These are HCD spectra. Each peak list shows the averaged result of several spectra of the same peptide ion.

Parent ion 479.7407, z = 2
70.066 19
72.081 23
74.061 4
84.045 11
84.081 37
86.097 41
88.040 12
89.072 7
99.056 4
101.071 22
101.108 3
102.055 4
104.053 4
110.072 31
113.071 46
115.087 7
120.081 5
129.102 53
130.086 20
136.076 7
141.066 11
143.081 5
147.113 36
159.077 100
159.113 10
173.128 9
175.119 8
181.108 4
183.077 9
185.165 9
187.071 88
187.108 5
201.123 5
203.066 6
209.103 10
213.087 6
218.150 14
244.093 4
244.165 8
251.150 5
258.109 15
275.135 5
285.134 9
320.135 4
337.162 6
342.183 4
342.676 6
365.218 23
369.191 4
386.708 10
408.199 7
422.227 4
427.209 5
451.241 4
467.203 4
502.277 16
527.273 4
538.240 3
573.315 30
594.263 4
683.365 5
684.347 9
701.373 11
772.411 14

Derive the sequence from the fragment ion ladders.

The neutral mass is 957.467 Da for the 2+ precursor at m/z 479.7407.

y ions read from the C-terminal end; the starting point is water plus a proton (19.018):
y1 147.113: +128.095 = K
y2 218.150: +71.037 = A
y3 365.218: +147.068 = F
y4 502.277: +137.059 = H
y5 573.315: +71.038 = A
y6 701.373: +128.058 = Q
y7 772.411: +71.038 = A
Subtracting the last y ion from MH+: 186.06 = a gap that could be W, or A + D, or E + G

b series | from N-terminus | start H+ (1.007):
b ion 187.071: +186.064 = a gap that could be W, or A + D, or E + G
b ion 258.109: +71.038 = A
b ion 594.263: +336.154 = an open gap
MH+ minus water minus the last b ion: 346.20 = an open gap

From these steps alone: <gap 186.064>AQAHFAK.

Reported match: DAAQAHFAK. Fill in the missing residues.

Gap 186.064 -> DA (186.064)
The whole peptide comes to 957.467 Da, against 957.467 measured.

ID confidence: 99%
Explained peaks: 147.11 (y1) | 218.15 (y2) | 365.22 (y3) | 502.28 (y4) | 573.32 (y5) | 701.37 (y6) | 772.41 (y7) | 386.71 (y7^2+) | 422.23 (y8^2+) | 187.07 (b2) | 258.11 (b3) | 594.26 (b6) | 129.10 (y1-H2O) | 130.09 (y1-NH3) | 201.12 (y2-NH3) | 684.35 (y6-NH3) | 342.68 (y6-NH3^2+) | 88.04 (a1) | 159.08 (a2) | 115.09 (int. AA-CO) | 143.08 (int. AA) | 181.11 (int. AH-CO) | 209.10 (int. AH) | 285.13 (int. HF) | 337.16 (int. QAH) | 342.18 (int. AAQA) | 408.20 (int. AQAH) | 427.21 (int. AHFA) | 84.05 (immonium Q-NH3) | 84.08 (immonium K-NH3) | 101.07 (immonium Q) | 101.11 (immonium K) | 110.07 (immonium H) | 120.08 (immonium F)